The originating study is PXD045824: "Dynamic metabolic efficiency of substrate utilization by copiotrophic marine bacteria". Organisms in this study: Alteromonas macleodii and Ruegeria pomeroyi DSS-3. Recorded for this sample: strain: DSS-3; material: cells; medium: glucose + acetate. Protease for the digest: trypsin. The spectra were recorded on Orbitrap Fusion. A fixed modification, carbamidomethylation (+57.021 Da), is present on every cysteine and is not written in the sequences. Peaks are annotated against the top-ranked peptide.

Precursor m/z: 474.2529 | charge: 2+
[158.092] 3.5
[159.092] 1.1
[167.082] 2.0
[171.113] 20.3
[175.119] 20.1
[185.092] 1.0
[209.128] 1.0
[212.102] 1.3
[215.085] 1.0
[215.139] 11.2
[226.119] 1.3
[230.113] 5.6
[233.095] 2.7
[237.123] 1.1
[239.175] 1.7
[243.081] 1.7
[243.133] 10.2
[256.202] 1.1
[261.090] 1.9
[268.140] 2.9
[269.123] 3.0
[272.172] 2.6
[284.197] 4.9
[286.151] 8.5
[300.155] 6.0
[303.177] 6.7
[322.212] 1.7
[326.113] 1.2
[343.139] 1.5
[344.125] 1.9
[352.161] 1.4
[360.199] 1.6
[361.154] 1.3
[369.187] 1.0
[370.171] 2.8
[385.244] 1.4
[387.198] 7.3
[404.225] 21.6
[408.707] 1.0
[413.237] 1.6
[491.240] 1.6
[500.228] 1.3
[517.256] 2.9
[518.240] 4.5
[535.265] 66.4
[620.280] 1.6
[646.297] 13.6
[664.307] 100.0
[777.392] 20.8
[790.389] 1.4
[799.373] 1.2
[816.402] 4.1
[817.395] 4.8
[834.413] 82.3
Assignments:
158.092	y1-NH3
171.113	b2
175.119	y1
212.102	int TQ-H2O
215.085	int MT-H2O
215.139	int IE-CO
230.113	int TQ
233.095	int MT
243.081	int EM-H2O
243.133	int IE
256.202	a3
261.090	int EM
284.197	b3
286.151	y2-NH3
300.155	int GIE
303.177	y2
361.154	int MTQ
385.244	a4
387.198	y3-NH3
404.225	y3
408.707	y7-H2O^2
413.237	b4
517.256	y4-H2O
518.240	y4-NH3
535.265	y4
646.297	y5-H2O
664.307	y5
777.392	y6
816.402	y7-H2O
834.413	y7
Top candidate: LGIEMTQR (99%)
Modifications: none
Mass error: +0.7 ppm
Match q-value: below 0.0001
From protein: Dihydrolipoyl dehydrogenase (lpdA, Q5LXD1)
Position in protein: 281-288
Protein's organism: Ruegeria pomeroyi
Order not fixed by the main ion series: none